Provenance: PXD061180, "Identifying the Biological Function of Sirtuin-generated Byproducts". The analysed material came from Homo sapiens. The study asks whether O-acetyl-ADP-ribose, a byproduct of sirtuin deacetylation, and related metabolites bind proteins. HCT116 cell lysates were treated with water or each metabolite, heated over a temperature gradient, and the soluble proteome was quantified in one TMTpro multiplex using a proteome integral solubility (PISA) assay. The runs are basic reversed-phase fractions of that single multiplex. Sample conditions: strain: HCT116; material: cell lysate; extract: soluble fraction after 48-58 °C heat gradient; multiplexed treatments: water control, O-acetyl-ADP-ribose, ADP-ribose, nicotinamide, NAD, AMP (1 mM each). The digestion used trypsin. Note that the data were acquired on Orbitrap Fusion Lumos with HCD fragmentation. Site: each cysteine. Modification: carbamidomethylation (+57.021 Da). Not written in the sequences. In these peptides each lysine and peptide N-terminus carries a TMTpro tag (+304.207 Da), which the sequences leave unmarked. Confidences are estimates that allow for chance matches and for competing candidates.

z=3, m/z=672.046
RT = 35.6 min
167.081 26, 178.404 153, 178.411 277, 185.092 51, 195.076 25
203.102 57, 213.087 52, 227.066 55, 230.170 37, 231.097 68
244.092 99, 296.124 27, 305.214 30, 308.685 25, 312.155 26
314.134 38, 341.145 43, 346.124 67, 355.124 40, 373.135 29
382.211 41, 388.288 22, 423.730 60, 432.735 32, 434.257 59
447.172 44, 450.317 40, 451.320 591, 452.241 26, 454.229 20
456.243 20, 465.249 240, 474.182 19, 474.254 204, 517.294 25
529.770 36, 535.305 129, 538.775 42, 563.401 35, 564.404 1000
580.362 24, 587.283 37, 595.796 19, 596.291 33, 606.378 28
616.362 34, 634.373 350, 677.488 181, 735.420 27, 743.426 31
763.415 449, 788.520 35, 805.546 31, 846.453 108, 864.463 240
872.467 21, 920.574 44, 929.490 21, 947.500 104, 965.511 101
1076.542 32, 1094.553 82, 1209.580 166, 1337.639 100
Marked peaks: y1 (451.320) | y2 (564.404) | y3 (677.488) | y4 (805.546) | y5 (920.574) | b1 (434.257) | b2 (535.305) | b3 (634.373) | b4 (763.415) | b5 (864.463) | b6 (965.511) | b7 (1094.553) | b8 (1209.580) | b9 (1337.639) | y4-NH3 (788.520) | b2-H2O (517.294) | b3-H2O (616.362) | b5-H2O (846.453) | b6-H2O (947.500) | b7-H2O (1076.542) | a3 (606.378) | a4 (735.420) | int TT-H2O (185.092) | int TT (203.102) | int Q(+0.98)T-H2O (213.087) | int Q(+0.98)T (231.097) | int DQ (244.092) | int TED (346.124) | int EDQ-H2O (355.124) | int EDQ (373.135) | int TTED (447.172) | int TEDQ (474.182) | whole tag (305.214)
Peptide: ETVQ(+0.98)TTEDQILK - firm
Modified residues: deamidation on Q4
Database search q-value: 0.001
Measured neutral mass: 2013.116 Da
Order not shown by the fragments: none